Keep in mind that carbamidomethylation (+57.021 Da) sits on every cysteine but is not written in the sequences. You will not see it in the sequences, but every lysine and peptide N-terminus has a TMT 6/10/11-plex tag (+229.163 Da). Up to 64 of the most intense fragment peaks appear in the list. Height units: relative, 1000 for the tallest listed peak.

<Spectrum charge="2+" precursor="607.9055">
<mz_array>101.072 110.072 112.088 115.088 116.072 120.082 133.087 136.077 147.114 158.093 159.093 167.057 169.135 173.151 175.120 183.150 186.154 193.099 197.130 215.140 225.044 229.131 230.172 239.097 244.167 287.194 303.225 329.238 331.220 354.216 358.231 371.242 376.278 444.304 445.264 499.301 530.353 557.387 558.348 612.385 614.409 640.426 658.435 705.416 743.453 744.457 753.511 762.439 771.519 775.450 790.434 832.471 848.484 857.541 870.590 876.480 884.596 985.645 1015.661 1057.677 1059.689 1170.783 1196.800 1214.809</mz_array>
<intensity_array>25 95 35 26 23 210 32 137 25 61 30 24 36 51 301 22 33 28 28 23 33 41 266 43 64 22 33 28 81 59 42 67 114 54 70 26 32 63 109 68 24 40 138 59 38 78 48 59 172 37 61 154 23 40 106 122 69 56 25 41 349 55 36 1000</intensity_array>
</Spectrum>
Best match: TLLTLVVAR [almost certain]
Mods: only the fixed ones; Chemical formula: C53[13C]4H104N13[15N]O14; Calculated monoisotopic mass: 1213.7961 Da; Precursor mass error: +0.3 ppm; Share of listed intensity explained: 47%; Bond coverage: 7 of 8; Neutral mass: 1213.796 Da
Peak labels:
- 112.088: imm(R-NH3)
- 158.093: y1-NH3
- 175.120: y1
- 229.131: y2-NH3
- 230.172: tag ion
- 303.225: a1
- 331.220: b1
- 444.304: b2
- 557.387: b3
- 640.426: b4-H2O
- 658.435: b4
- 753.511: b5-H2O
- 771.519: b5
- 870.590: b6
- 884.596: y8
- 1214.809: precursor

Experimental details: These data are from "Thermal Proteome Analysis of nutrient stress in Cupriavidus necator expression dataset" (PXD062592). Organism(s): Cupriavidus necator H16. Sample conditions: strain: H16; material: cells. Digestion protease: trypsin. Data were collected on Q Exactive. Multiply charged fragments may be listed at their singly charged m/z, since the data were charge-deconvoluted.